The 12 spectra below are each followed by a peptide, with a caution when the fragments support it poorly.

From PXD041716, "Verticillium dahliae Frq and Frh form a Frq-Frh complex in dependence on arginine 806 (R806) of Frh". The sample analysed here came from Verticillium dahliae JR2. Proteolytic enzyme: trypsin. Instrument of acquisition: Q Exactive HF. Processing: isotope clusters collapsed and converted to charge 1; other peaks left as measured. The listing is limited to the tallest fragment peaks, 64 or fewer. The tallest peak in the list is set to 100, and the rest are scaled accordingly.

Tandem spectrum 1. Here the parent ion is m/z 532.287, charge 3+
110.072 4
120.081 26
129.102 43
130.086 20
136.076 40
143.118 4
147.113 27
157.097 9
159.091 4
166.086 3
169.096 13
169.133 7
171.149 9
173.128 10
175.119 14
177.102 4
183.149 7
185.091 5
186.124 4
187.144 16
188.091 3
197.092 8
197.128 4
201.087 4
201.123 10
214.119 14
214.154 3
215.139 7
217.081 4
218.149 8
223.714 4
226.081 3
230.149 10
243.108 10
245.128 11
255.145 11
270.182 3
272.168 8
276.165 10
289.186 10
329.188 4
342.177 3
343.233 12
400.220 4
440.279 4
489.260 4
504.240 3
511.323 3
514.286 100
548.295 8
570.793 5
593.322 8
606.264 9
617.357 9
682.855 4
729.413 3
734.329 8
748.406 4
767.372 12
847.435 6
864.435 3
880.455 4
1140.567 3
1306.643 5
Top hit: no peptide assigned

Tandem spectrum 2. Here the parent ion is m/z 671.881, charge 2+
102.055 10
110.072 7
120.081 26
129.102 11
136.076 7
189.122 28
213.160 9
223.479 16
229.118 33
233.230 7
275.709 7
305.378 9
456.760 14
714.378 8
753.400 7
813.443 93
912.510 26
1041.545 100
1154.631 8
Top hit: KITE(cam)AGGVVELVA
Certainty: very weak, 15%
Next best: (cam)-KITEAGGVVELVA - very weak, 15%; K(cam)ITEAGGVVELVA - very weak, 5%; something unlisted - moderate, 65%
Fragment matches for the leading candidate:
102.055 10 immonium E
110.072 7 unassigned
120.081 26 unassigned
129.102 11 unassigned
136.076 7 unassigned
189.122 28 y2
213.160 9 int(LV)
223.479 16 unassigned
229.118 33 int(VE)
233.230 7 unassigned
275.709 7 unassigned
305.378 9 unassigned
456.760 14 b9^2
714.378 8 b7
753.400 7 unassigned
813.443 93 b8
912.510 26 b9
1041.545 100 b10
1154.631 8 b11

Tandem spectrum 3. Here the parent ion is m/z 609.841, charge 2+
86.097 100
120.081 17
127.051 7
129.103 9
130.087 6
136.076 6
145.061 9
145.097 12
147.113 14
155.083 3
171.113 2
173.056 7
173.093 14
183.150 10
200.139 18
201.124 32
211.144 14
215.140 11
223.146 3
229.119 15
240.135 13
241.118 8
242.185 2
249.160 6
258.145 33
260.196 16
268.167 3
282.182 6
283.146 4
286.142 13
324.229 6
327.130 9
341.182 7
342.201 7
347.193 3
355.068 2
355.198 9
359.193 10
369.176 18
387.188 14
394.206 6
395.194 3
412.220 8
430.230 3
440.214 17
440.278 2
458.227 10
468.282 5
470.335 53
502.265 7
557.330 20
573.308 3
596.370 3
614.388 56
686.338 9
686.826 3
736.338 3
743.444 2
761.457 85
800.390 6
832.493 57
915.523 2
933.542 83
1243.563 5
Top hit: N(deam)GITAFGSPIIK
Certainty: very strong, 99%
Next best: none found
Fragment matches:
86.097 100 immonium L/I
120.081 17 immonium F
127.051 7 unassigned
129.103 9 y1-H2O
130.087 6 y1-NH3
136.076 6 unassigned
145.061 9 a2
145.097 12 int(TA-CO)
147.113 14 y1
155.083 3 int(TA-H2O)
171.113 2 int(GI)
173.056 7 b2
173.093 14 int(TA)
183.150 10 int(PI-CO)
200.139 18 unassigned
201.124 32 unassigned
211.144 14 int(PI)
215.140 11 int(IT)
223.146 3 unassigned
229.119 15 unassigned
240.135 13 unassigned
241.118 8 unassigned
242.185 2 y2-H2O
249.160 6 unassigned
258.145 33 a3
260.196 16 y2
268.167 3 unassigned
282.182 6 unassigned
283.146 4 unassigned
286.142 13 b3
324.229 6 int(PII)
327.130 9 unassigned
341.182 7 unassigned
342.201 7 unassigned
347.193 3 unassigned
355.068 2 unassigned
355.198 9 int(GSPI)
359.193 10 a4
369.176 18 b4-H2O
387.188 14 b4
394.206 6 unassigned
395.194 3 unassigned
412.220 8 unassigned
430.230 3 a5
440.214 17 b5-H2O
440.278 2 unassigned
458.227 10 b5
468.282 5 unassigned
470.335 53 y4
502.265 7 unassigned
557.330 20 unassigned
573.308 3 unassigned
596.370 3 unassigned
614.388 56 y6
686.338 9 unassigned
686.826 3 unassigned
736.338 3 unassigned
743.444 2 y7-H2O
761.457 85 y7
800.390 6 unassigned
832.493 57 y8
915.523 2 y9-H2O
933.542 83 y9
1243.563 5 unassigned

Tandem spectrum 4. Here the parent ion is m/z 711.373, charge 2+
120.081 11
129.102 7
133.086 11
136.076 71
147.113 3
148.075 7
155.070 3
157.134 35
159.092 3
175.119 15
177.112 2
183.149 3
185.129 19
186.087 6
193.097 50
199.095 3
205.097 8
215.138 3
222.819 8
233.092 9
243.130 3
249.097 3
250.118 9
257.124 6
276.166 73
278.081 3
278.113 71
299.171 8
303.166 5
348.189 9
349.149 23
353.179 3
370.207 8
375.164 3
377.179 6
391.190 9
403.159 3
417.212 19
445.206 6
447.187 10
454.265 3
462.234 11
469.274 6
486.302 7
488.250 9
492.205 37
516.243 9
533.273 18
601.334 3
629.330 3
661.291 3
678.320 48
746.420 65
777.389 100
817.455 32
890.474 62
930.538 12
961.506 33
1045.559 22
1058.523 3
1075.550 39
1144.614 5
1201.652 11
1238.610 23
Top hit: (cam)-YGVDLAPYPTIR
Certainty: strong, 90%
Next best: none found
Fragment matches:
120.081 11 unassigned
129.102 7 unassigned
133.086 11 unassigned
136.076 71 immonium Y
147.113 3 unassigned
148.075 7 unassigned
155.070 3 unassigned
157.134 35 unassigned
159.092 3 unassigned
175.119 15 y1
177.112 2 unassigned
183.149 3 unassigned
185.129 19 unassigned
186.087 6 unassigned
193.097 50 a1
199.095 3 unassigned
205.097 8 unassigned
215.138 3 unassigned
222.819 8 unassigned
233.092 9 unassigned
243.130 3 unassigned
249.097 3 unassigned
250.118 9 a2
257.124 6 unassigned
276.166 73 unassigned
278.081 3 unassigned
278.113 71 b2
299.171 8 unassigned
303.166 5 unassigned
348.189 9 unassigned
349.149 23 unassigned
353.179 3 unassigned
370.207 8 unassigned
375.164 3 unassigned
377.179 6 b3
391.190 9 unassigned
403.159 3 unassigned
417.212 19 unassigned
445.206 6 unassigned
447.187 10 unassigned
454.265 3 unassigned
462.234 11 unassigned
469.274 6 y4-NH3
486.302 7 y4
488.250 9 unassigned
492.205 37 b4
516.243 9 unassigned
533.273 18 unassigned
601.334 3 y11^2
629.330 3 unassigned
661.291 3 unassigned
678.320 48 unassigned
746.420 65 y6
777.389 100 unassigned
817.455 32 y7
890.474 62 unassigned
930.538 12 y8
961.506 33 unassigned
1045.559 22 y9
1058.523 3 unassigned
1075.550 39 unassigned
1144.614 5 y10
1201.652 11 y11
1238.610 23 unassigned

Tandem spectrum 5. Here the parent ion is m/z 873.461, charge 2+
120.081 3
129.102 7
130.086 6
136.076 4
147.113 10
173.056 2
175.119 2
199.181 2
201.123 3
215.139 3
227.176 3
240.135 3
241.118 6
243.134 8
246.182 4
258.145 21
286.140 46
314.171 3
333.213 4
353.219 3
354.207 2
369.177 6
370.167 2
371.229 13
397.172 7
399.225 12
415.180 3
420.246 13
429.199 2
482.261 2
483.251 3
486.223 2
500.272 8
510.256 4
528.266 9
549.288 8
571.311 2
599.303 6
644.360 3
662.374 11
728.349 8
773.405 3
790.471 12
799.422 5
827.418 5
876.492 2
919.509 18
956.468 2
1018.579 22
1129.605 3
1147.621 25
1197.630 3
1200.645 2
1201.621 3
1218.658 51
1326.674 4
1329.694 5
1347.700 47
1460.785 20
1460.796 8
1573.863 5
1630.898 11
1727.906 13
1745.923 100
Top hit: N(deam)GLLEAEVEKLESSVK
Certainty: very strong, 99%
Next best: none found
Fragment matches:
120.081 3 unassigned
129.102 7 y1-H2O
130.086 6 y1-NH3
136.076 4 unassigned
147.113 10 y1
173.056 2 b2
175.119 2 unassigned
199.181 2 int(LL-CO)
201.123 3 unassigned
215.139 3 int(LE-CO)
227.176 3 int(LL)
240.135 3 unassigned
241.118 6 unassigned
243.134 8 int(LE)
246.182 4 y2
258.145 21 a3
286.140 46 b3
314.171 3 int(LEA)
333.213 4 y3
353.219 3 unassigned
354.207 2 unassigned
369.177 6 unassigned
370.167 2 unassigned
371.229 13 a4
397.172 7 unassigned
399.225 12 b4
415.180 3 unassigned
420.246 13 y4
429.199 2 int(EAEV)
482.261 2 unassigned
483.251 3 unassigned
486.223 2 unassigned
500.272 8 a5
510.256 4 b5-H2O
528.266 9 b5
549.288 8 y5
571.311 2 a6
599.303 6 b6
644.360 3 y6-H2O
662.374 11 y6
728.349 8 b7
773.405 3 unassigned
790.471 12 y7
799.422 5 a8
827.418 5 b8
876.492 2 unassigned
919.509 18 y8
956.468 2 unassigned
1018.579 22 y9
1129.605 3 y10-H2O
1147.621 25 y10
1197.630 3 b11
1200.645 2 y11-H2O
1201.621 3 y11-NH3
1218.658 51 y11
1326.674 4 b12
1329.694 5 y12-H2O
1347.700 47 y12
1460.785 20 y13
1460.796 8 unassigned
1573.863 5 y14
1630.898 11 y15
1727.906 13 unassigned
1745.923 100 precursor

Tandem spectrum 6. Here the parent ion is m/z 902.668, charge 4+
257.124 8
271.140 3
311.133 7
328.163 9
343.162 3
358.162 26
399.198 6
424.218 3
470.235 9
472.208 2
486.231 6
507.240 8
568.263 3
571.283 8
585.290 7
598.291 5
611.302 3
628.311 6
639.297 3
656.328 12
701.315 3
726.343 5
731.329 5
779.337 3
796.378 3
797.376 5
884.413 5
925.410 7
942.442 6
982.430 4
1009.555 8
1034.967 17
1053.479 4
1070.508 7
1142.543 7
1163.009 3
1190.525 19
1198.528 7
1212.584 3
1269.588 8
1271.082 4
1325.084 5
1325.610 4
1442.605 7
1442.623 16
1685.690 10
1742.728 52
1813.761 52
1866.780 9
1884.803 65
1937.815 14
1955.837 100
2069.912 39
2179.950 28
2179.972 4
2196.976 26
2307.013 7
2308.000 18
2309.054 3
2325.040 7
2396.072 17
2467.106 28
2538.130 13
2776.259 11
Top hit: IEDLNASAQQAAAQQLAAAGGADHDHAGH(cam)SHGESSK
Certainty: weak, 55%
Next best: IEDLNASAQQAAAQQLAAAGGADHDHAGHSH(cam)GESSK - very weak, 20%; something unlisted - very weak, 25%
Fragment matches for the leading candidate:
257.124 8 int(QQ)
271.140 3 int(QAA)
311.133 7 unassigned
328.163 9 int(AQQ)
343.162 3 int(DLN)
358.162 26 b3
399.198 6 int(AQQA)
424.218 3 unassigned
470.235 9 unassigned
472.208 2 unassigned
486.231 6 unassigned
507.240 8 y5
568.263 3 b5-NH3
571.283 8 unassigned
585.290 7 b5
598.291 5 unassigned
611.302 3 unassigned
628.311 6 unassigned
639.297 3 b6-NH3
656.328 12 b6
701.315 3 unassigned
726.343 5 b7-NH3
731.329 5 y7
779.337 3 y14^2
796.378 3 b8-H2O
797.376 5 b8-NH3
884.413 5 unassigned
925.410 7 y8
942.442 6 b9
982.430 4 y9
1009.555 8 unassigned
1034.967 17 y21^2
1053.479 4 y10
1070.508 7 b10
1142.543 7 unassigned
1163.009 3 y23^2
1190.525 19 y11
1198.528 7 y24^2
1212.584 3 b12
1269.588 8 y26^2
1271.082 4 unassigned
1325.084 5 y27-NH3^2
1325.610 4 unassigned
1442.605 7 unassigned
1442.623 16 y13
1685.690 10 y16
1742.728 52 y17
1813.761 52 y18
1866.780 9 y19-H2O
1884.803 65 y19
1937.815 14 y20-H2O
1955.837 100 y20
2069.912 39 unassigned
2179.950 28 y22-NH3
2179.972 4 unassigned
2196.976 26 y22
2307.013 7 y23-H2O
2308.000 18 y23-NH3
2309.054 3 unassigned
2325.040 7 y23
2396.072 17 y24
2467.106 28 y25
2538.130 13 y26
2776.259 11 y28-H2O

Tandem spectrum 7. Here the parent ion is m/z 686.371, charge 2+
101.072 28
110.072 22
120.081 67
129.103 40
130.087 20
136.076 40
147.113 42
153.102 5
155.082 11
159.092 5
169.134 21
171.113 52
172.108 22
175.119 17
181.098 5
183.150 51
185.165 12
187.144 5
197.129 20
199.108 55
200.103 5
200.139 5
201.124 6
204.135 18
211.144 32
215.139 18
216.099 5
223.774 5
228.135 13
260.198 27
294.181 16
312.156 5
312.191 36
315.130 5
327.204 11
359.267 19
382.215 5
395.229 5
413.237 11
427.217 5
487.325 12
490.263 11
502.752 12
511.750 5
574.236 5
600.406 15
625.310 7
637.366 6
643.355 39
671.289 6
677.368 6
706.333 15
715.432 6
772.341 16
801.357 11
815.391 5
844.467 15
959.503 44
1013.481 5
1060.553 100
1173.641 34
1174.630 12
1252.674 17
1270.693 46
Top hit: TPLTDEDIQVLK
Certainty: very strong, 99%
Next best: none found
Fragment matches:
101.072 28 immonium Q
110.072 22 unassigned
120.081 67 unassigned
129.103 40 y1-H2O
130.087 20 y1-NH3
136.076 40 unassigned
147.113 42 y1
153.102 5 unassigned
155.082 11 unassigned
159.092 5 unassigned
169.134 21 unassigned
171.113 52 a2
172.108 22 unassigned
175.119 17 unassigned
181.098 5 b2-H2O
183.150 51 int(PL-CO)
185.165 12 unassigned
187.144 5 int(LT-CO)
197.129 20 int(LT-H2O)
199.108 55 b2
200.103 5 unassigned
200.139 5 int(QV-CO)
201.124 6 unassigned
204.135 18 unassigned
211.144 32 int(PL)
215.139 18 int(LT)
216.099 5 unassigned
223.774 5 unassigned
228.135 13 int(QV)
260.198 27 y2
294.181 16 b3-H2O
312.156 5 unassigned
312.191 36 b3
315.130 5 unassigned
327.204 11 unassigned
359.267 19 y3
382.215 5 unassigned
395.229 5 b4-H2O
413.237 11 b4
427.217 5 int(PLTD)
487.325 12 y4
490.263 11 unassigned
502.752 12 unassigned
511.750 5 unassigned
574.236 5 unassigned
600.406 15 y5
625.310 7 unassigned
637.366 6 unassigned
643.355 39 unassigned
671.289 6 int(PLTDED)
677.368 6 precursor-H2O^2
706.333 15 unassigned
715.432 6 y6
772.341 16 b7
801.357 11 unassigned
815.391 5 unassigned
844.467 15 y7
959.503 44 y8
1013.481 5 b9
1060.553 100 y9
1173.641 34 y10
1174.630 12 unassigned
1252.674 17 y11-H2O
1270.693 46 y11

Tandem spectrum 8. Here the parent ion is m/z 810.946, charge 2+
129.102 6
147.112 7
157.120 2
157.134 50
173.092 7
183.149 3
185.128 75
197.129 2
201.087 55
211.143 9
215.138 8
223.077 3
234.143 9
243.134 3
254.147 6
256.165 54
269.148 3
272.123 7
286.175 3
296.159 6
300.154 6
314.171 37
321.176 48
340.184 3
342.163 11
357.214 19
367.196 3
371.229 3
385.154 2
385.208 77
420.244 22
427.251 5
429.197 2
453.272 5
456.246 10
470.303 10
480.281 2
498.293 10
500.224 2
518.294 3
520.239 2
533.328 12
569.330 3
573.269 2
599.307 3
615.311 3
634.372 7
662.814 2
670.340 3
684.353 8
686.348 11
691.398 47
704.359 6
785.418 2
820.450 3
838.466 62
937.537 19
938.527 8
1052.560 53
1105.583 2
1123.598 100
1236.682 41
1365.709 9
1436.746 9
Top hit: ALAEIADVFGTLVSSK
Certainty: very strong, 99%
Next best: none found
Fragment matches:
129.102 6 y1-H2O
147.112 7 y1
157.120 2 unassigned
157.134 50 a2
173.092 7 int(AE-CO)
183.149 3 unassigned
185.128 75 b2
197.129 2 int(TL-H2O)
201.087 55 int(AE)
211.143 9 unassigned
215.138 8 int(TL)
223.077 3 unassigned
234.143 9 y2
243.134 3 int(EI)
254.147 6 unassigned
256.165 54 b3
269.148 3 unassigned
272.123 7 unassigned
286.175 3 unassigned
296.159 6 int(LAE-H2O)
300.154 6 int(IAD)
314.171 37 int(LAE)
321.176 48 y3
340.184 3 unassigned
342.163 11 unassigned
357.214 19 a4
367.196 3 b4-H2O
371.229 3 int(GTLV)
385.154 2 unassigned
385.208 77 b4
420.244 22 y4
427.251 5 int(LAEI)
429.197 2 int(EIAD)
453.272 5 unassigned
456.246 10 unassigned
470.303 10 unassigned
480.281 2 b5-H2O
498.293 10 b5
500.224 2 unassigned
518.294 3 unassigned
520.239 2 unassigned
533.328 12 y5
569.330 3 b6
573.269 2 unassigned
599.307 3 unassigned
615.311 3 unassigned
634.372 7 y6
662.814 2 unassigned
670.340 3 unassigned
684.353 8 b7
686.348 11 unassigned
691.398 47 y7
704.359 6 unassigned
785.418 2 unassigned
820.450 3 y8-H2O
838.466 62 y8
937.537 19 y9
938.527 8 unassigned
1052.560 53 y10
1105.583 2 y11-H2O
1123.598 100 y11
1236.682 41 y12
1365.709 9 unassigned
1436.746 9 y14

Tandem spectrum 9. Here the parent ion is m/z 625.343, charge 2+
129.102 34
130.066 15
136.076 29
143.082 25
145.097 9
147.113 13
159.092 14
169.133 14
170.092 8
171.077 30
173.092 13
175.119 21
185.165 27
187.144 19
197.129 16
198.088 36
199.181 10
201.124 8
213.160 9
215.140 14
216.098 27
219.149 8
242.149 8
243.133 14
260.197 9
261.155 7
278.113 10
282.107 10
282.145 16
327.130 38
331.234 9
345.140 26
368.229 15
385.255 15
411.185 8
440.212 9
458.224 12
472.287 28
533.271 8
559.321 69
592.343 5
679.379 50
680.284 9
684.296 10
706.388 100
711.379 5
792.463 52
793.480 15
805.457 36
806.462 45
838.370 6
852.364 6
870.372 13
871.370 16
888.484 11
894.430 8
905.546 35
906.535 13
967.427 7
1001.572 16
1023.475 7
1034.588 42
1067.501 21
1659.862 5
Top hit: (cam)-GTEILSNFALK
Certainty: weak, 55%
Next best: something unlisted - weak, 45%
Fragment matches:
129.102 34 y1-H2O
130.066 15 unassigned
136.076 29 unassigned
143.082 25 unassigned
145.097 9 unassigned
147.113 13 y1
159.092 14 unassigned
169.133 14 unassigned
170.092 8 unassigned
171.077 30 unassigned
173.092 13 unassigned
175.119 21 unassigned
185.165 27 unassigned
187.144 19 unassigned
197.129 16 unassigned
198.088 36 b2-H2O
199.181 10 unassigned
201.124 8 unassigned
213.160 9 unassigned
215.140 14 unassigned
216.098 27 b2
219.149 8 unassigned
242.149 8 unassigned
243.133 14 unassigned
260.197 9 y2
261.155 7 unassigned
278.113 10 unassigned
282.107 10 unassigned
282.145 16 unassigned
327.130 38 b3-H2O
331.234 9 y3
345.140 26 b3
368.229 15 unassigned
385.255 15 unassigned
411.185 8 unassigned
440.212 9 b4-H2O
458.224 12 b4
472.287 28 unassigned
533.271 8 unassigned
559.321 69 y10-H2O^2
592.343 5 y5
679.379 50 y6
680.284 9 unassigned
684.296 10 unassigned
706.388 100 unassigned
711.379 5 unassigned
792.463 52 y7
793.480 15 unassigned
805.457 36 unassigned
806.462 45 unassigned
838.370 6 unassigned
852.364 6 unassigned
870.372 13 unassigned
871.370 16 unassigned
888.484 11 unassigned
894.430 8 unassigned
905.546 35 y8
906.535 13 unassigned
967.427 7 unassigned
1001.572 16 unassigned
1023.475 7 unassigned
1034.588 42 y9
1067.501 21 unassigned
1659.862 5 unassigned

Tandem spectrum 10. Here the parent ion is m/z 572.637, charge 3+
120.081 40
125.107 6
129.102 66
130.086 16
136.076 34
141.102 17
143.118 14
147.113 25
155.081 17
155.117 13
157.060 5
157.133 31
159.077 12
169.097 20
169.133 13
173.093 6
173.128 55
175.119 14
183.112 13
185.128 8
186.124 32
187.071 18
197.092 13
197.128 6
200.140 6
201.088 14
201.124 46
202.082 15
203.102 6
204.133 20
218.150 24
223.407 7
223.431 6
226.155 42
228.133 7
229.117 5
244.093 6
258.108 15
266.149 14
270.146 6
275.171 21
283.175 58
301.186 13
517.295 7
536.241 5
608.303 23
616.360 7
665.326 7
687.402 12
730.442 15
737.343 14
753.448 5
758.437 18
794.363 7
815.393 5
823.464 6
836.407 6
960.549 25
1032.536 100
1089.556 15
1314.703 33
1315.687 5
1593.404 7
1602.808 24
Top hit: LSSNPK(cam)PVVEFNEAK
Certainty: weak, 55%
Next best: LSSNPKPVVE(cam)FNEAK - very weak, 10%; something unlisted - very weak, 35%
Fragment matches for the leading candidate:
120.081 40 immonium F
125.107 6 unassigned
129.102 66 y1-H2O
130.086 16 y1-NH3
136.076 34 unassigned
141.102 17 unassigned
143.118 14 unassigned
147.113 25 y1
155.081 17 unassigned
155.117 13 unassigned
157.060 5 unassigned
157.133 31 unassigned
159.077 12 unassigned
169.097 20 unassigned
169.133 13 unassigned
173.093 6 unassigned
173.128 55 a2
175.119 14 unassigned
183.112 13 b2-H2O
185.128 8 unassigned
186.124 32 unassigned
187.071 18 unassigned
197.092 13 unassigned
197.128 6 unassigned
200.140 6 y2-H2O
201.088 14 unassigned
201.124 46 b2
202.082 15 unassigned
203.102 6 unassigned
204.133 20 unassigned
218.150 24 y2
223.407 7 unassigned
223.431 6 unassigned
226.155 42 unassigned
228.133 7 unassigned
229.117 5 unassigned
244.093 6 unassigned
258.108 15 unassigned
266.149 14 unassigned
270.146 6 b3-H2O
275.171 21 unassigned
283.175 58 unassigned
301.186 13 unassigned
517.295 7 unassigned
536.241 5 unassigned
608.303 23 y5
616.360 7 unassigned
665.326 7 unassigned
687.402 12 unassigned
730.442 15 unassigned
737.343 14 y6
753.448 5 unassigned
758.437 18 unassigned
794.363 7 unassigned
815.393 5 unassigned
823.464 6 unassigned
836.407 6 y7
960.549 25 unassigned
1032.536 100 y9
1089.556 15 unassigned
1314.703 33 y11
1315.687 5 unassigned
1593.404 7 unassigned
1602.808 24 y14

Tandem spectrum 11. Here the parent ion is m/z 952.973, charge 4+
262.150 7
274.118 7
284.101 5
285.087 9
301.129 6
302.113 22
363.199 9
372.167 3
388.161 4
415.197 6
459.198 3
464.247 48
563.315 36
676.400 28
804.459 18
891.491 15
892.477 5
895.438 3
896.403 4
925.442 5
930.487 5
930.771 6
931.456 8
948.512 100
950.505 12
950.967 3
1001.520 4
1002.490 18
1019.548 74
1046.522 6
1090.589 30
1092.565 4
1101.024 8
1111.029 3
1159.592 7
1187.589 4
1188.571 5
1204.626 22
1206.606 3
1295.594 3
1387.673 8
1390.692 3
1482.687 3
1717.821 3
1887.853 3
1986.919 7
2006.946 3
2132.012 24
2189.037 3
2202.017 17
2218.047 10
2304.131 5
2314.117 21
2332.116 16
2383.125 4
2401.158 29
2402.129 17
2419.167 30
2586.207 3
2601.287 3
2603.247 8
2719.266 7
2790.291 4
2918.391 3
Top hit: WDISTGQNTHTLQHGDIVQSLSWNAAGSQLVTTSR
Certainty: very strong, 99%
Next best: none found
Fragment matches:
262.150 7 y2
274.118 7 a2
284.101 5 b2-H2O
285.087 9 unassigned
301.129 6 int(WN)
302.113 22 b2
363.199 9 y3
372.167 3 int(WNA)
388.161 4 int(SWN)
415.197 6 b3
459.198 3 int(SWNA)
464.247 48 y4
563.315 36 y5
676.400 28 y6
804.459 18 y7
891.491 15 y8
892.477 5 unassigned
895.438 3 unassigned
896.403 4 b16^2
925.442 5 unassigned
930.487 5 y9-H2O
930.771 6 b25^3
931.456 8 unassigned
948.512 100 y9
950.505 12 unassigned
950.967 3 unassigned
1001.520 4 unassigned
1002.490 18 b18^2
1019.548 74 y10
1046.522 6 unassigned
1090.589 30 y11
1092.565 4 unassigned
1101.024 8 b20-H2O^2
1111.029 3 unassigned
1159.592 7 unassigned
1187.589 4 y12-NH3
1188.571 5 unassigned
1204.626 22 y12
1206.606 3 unassigned
1295.594 3 unassigned
1387.673 8 unassigned
1390.692 3 y13
1482.687 3 b13
1717.821 3 unassigned
1887.853 3 b17-NH3
1986.919 7 b18-NH3
2006.946 3 unassigned
2132.012 24 b19
2189.037 3 unassigned
2202.017 17 b20-NH3
2218.047 10 unassigned
2304.131 5 a21
2314.117 21 b21-H2O
2332.116 16 b21
2383.125 4 unassigned
2401.158 29 b22-H2O
2402.129 17 b22-NH3
2419.167 30 b22
2586.207 3 unassigned
2601.287 3 unassigned
2603.247 8 unassigned
2719.266 7 b24
2790.291 4 b25
2918.391 3 b27

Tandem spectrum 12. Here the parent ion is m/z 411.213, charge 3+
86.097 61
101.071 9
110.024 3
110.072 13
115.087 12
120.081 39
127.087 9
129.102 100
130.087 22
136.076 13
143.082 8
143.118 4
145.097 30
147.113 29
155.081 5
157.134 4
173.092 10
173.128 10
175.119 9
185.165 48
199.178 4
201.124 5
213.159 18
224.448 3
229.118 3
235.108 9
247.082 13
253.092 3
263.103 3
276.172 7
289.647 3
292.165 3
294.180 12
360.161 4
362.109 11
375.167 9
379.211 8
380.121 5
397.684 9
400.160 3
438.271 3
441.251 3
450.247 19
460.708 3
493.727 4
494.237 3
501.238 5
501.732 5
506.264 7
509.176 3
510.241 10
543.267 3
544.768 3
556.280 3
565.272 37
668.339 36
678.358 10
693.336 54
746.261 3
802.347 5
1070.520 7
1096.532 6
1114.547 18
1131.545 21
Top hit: VLVLDTDYKK + a calcium ion in place of two protons (+37.947 Da) (site open)
Certainty: very weak, 30%
Next best: something unlisted - moderate, 70%
Fragment matches:
86.097 61 immonium L/I
101.071 9 unassigned
110.024 3 unassigned
110.072 13 unassigned
115.087 12 unassigned
120.081 39 unassigned
127.087 9 unassigned
129.102 100 y1-H2O
130.087 22 y1-NH3
136.076 13 immonium Y
143.082 8 unassigned
143.118 4 unassigned
145.097 30 unassigned
147.113 29 y1
155.081 5 unassigned
157.134 4 unassigned
173.092 10 unassigned
173.128 10 unassigned
175.119 9 unassigned
185.165 48 a2
199.178 4 unassigned
201.124 5 unassigned
213.159 18 b2
224.448 3 unassigned
229.118 3 unassigned
235.108 9 unassigned
247.082 13 unassigned
253.092 3 unassigned
263.103 3 unassigned
276.172 7 unassigned
289.647 3 unassigned
292.165 3 unassigned
294.180 12 unassigned
360.161 4 unassigned
362.109 11 unassigned
375.167 9 unassigned
379.211 8 unassigned
380.121 5 unassigned
397.684 9 unassigned
400.160 3 unassigned
438.271 3 y3
441.251 3 unassigned
450.247 19 unassigned
460.708 3 y7^2
493.727 4 unassigned
494.237 3 unassigned
501.238 5 y8-H2O^2
501.732 5 y8-NH3^2
506.264 7 unassigned
509.176 3 unassigned
510.241 10 y8^2
543.267 3 b9^2
544.768 3 unassigned
556.280 3 unassigned
565.272 37 unassigned
668.339 36 unassigned
678.358 10 unassigned
693.336 54 unassigned
746.261 3 unassigned
802.347 5 unassigned
1070.520 7 unassigned
1096.532 6 unassigned
1114.547 18 y9-H2O
1131.545 21 unassigned